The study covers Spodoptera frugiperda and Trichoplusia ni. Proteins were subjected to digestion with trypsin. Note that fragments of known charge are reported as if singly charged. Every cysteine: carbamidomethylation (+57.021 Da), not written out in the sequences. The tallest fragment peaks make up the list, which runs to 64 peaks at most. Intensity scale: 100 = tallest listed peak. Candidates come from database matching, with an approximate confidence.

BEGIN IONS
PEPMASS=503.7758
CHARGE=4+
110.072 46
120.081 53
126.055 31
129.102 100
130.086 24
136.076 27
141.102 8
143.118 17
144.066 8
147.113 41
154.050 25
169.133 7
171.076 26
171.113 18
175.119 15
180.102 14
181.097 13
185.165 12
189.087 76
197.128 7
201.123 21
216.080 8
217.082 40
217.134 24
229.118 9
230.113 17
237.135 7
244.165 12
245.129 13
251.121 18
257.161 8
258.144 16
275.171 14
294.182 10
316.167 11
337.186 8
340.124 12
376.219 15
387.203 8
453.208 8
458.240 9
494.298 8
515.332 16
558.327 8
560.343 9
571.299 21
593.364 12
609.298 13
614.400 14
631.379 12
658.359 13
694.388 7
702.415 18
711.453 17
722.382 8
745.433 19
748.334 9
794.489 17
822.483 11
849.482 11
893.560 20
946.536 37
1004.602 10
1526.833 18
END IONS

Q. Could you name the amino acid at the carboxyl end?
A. K (lysine).

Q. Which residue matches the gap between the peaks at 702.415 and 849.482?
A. The gap amounts to 147.067; the matching residue is phenylalanine (F) at residue mass 147.068.

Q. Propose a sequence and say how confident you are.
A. {"SEVAVHSDIKPFAAALTQK": "99%"}

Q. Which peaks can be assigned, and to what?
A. immonium H = 110.072, immonium F = 120.081, y1-H2O = 129.102, y1-NH3 = 130.086, y1 = 147.113, y3-NH3²⁺ = 180.102, a2 = 189.087, b2 = 217.082, y2-H2O = 257.161, y2-NH3 = 258.144, y2 = 275.171, internal PFA = 316.167, internal HSD = 340.124, y3 = 376.219, internal PFAA = 387.203, internal HSDI = 453.208, internal PFAAA = 458.240, y5 = 560.343, y6 = 631.379, y7 = 702.415, y8 = 849.482, y9 = 946.536, y14 = 1526.833

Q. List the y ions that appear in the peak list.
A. y1, y2, y3, y5, y6, y7, y8, y9 and y14.

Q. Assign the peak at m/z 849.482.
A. The ion observed at m/z 849.482 is y8. It represents the last 8 residues (FAAALTQK), charge 1+.

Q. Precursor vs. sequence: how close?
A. The error is +0.1 ppm relative to the theoretical m/z of 503.7757.